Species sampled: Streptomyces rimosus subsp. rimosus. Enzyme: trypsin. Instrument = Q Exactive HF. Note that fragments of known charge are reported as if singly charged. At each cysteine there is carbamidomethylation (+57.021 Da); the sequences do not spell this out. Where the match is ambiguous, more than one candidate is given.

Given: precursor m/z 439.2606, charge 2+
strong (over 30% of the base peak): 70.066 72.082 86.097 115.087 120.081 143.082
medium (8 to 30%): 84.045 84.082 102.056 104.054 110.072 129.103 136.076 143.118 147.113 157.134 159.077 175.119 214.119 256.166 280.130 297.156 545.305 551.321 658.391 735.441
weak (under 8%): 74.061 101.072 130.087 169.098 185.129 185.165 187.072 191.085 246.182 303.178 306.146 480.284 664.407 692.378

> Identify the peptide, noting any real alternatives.
AAALAAYVK (near certain, 99%)

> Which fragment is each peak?
147.113 = y1, 246.182 = y2, 480.284 = y4, 551.321 = y5, 664.407 = y6, 735.441 = y7, 143.082 = b2, 214.119 = b3, 129.103 = y1-18, 130.087 = y1-17, 115.087 = a2, 157.134 = int(AL-28), 185.129 = int(AL), 256.166 = int(AAL), 306.146 = int(AAY), 72.082 = V immonium, 84.082 = K-17 immonium, 86.097 = L/I immonium, 136.076 = Y immonium